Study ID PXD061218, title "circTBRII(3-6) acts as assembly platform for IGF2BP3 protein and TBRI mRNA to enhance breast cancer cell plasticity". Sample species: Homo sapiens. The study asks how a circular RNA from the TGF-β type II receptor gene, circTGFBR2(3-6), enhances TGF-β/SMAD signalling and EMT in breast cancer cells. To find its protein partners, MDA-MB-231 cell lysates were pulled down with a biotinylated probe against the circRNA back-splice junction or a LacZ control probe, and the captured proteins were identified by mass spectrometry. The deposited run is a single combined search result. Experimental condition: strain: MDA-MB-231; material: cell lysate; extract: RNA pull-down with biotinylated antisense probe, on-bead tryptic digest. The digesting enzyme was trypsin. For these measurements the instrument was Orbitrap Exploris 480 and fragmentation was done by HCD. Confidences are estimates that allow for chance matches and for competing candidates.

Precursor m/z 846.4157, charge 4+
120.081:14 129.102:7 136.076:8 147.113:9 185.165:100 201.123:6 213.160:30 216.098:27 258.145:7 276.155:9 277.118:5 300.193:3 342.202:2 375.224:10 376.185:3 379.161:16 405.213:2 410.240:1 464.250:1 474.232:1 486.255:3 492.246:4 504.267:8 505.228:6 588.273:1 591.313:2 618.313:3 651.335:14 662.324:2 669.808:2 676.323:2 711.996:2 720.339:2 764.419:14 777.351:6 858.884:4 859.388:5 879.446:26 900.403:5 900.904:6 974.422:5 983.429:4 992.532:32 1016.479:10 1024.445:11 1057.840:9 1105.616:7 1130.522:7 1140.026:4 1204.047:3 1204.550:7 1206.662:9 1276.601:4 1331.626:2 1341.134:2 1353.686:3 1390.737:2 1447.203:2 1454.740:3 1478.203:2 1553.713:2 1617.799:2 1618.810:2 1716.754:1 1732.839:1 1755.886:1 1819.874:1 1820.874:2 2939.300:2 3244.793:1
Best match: VISQYLQSTHAPTHSDYTM(ox)TLLDLFEVEK
Conf.: 99%
Calculated mass: 3381.6439 Da | Bonds covered: 19 of 28 | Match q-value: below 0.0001 | Protein match: Poly [ADP-ribose] polymerase 2 (PARP2, Q9UGN5) | Protein's organism: Homo sapiens | Neutral mass: 3381.634 Da
Annotated peaks:
immonium F	120.081
y1-H2O	129.102
immonium Y	136.076
y1	147.113
a2	185.165
int. IS	201.123
b2	213.160
int. SQ	216.098
y2-H2O	258.145
y2	276.155
int. FE	277.118
b3	300.193
int. LLD	342.202
y3	375.224
int. DLF	376.185
int. SQY	379.161
int. QYL	405.213
b4-H2O	410.240
y4-H2O	486.255
int. ISQY	492.246
y4	504.267
int. DLFE	505.228
b5	591.313
y5	651.335
y6	764.419
y7	879.446
y8	992.532
y9	1105.616
b20-H2O++	1130.522
y10	1206.662
y23-NH3++	1331.626
y11	1353.686
y12	1454.740
y25++	1478.203
y13	1617.799
y13 13C	1618.810
y14	1732.839
y15	1819.874
y15 13C	1820.874